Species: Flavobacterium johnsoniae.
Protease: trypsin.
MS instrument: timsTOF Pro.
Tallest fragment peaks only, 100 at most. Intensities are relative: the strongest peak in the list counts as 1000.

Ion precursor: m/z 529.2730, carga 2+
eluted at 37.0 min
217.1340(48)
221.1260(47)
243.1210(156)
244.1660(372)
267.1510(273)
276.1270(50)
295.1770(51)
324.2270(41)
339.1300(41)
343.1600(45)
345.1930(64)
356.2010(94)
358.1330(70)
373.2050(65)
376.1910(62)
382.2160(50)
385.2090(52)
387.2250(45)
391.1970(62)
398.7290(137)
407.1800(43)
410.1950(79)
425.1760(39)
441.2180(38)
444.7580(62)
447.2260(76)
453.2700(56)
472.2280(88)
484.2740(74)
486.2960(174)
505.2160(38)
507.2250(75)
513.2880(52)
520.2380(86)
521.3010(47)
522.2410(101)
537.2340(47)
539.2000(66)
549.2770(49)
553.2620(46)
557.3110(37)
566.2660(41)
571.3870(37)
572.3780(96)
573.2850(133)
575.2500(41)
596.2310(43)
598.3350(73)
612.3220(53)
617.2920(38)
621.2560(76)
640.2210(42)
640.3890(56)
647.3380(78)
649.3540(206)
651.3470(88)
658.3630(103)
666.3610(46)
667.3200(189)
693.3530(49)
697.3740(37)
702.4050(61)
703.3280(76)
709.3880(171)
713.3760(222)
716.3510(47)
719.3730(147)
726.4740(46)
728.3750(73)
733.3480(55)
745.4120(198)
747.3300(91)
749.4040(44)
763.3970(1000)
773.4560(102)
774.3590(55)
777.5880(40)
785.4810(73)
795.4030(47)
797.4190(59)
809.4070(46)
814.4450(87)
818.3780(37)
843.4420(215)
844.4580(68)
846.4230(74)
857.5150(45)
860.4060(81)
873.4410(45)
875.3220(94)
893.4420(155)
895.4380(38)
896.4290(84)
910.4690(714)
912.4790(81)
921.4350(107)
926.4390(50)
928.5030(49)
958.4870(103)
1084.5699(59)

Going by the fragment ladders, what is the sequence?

Precursor: m/z 529.2730; charge: 2+; neutral mass: 1056.531 Da.

y ladder from the C-terminus, baseline water + proton = 19.018:
y2 244.1660: +225.1482 = perhaps K + P (order unknown)
y3 373.2050: +129.0390 = E
y4 486.2960: +113.0910 = L/I
y5 649.3540: +163.0580 = Y
y6 763.3970: +114.0430 = N
y7 910.4690: +147.0720 = F
Step from the final y ion to the whole peptide (MH+): 147.07 = F

Result: FFNYLE<gap 225.1482>, incomplete where a mass is shown. L stands for leucine or isoleucine, which have the same mass.

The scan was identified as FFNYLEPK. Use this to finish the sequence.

- PK: calculated 225.148, observed 225.1482
The peptide's calculated mass is 1056.528 Da.

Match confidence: 99%
What each peak is: y2 244.17, y3 373.21, y4 486.30, y5 649.35, y6 763.40, y7 910.47, y7-NH3 893.44, y7-NH3 2+ 447.23, b5-H2O 667.32, a2 267.15, NYL internal 391.20, NYLE internal 520.24